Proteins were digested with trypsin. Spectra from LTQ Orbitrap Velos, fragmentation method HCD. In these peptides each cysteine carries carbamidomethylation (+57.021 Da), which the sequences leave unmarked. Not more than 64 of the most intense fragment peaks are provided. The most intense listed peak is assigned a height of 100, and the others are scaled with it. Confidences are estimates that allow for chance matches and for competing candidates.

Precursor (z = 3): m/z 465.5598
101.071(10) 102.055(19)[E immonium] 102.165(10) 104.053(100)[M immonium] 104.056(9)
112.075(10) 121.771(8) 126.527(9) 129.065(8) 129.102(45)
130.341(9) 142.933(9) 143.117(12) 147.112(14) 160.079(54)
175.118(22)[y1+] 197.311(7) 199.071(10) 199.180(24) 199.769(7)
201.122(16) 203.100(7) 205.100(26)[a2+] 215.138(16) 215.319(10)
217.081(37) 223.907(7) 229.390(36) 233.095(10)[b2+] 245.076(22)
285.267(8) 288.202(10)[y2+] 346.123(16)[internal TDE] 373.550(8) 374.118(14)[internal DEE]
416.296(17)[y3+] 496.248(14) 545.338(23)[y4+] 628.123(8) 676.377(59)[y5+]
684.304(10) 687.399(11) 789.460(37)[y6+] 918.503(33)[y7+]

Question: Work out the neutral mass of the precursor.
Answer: By the relation M = (m/z − 1.00728) × 3, M is 1393.658 Da.

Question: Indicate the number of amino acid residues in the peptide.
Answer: 11 residues in total.

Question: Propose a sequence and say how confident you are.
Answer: MTDEEIMEKLR
Match confidence: 0.99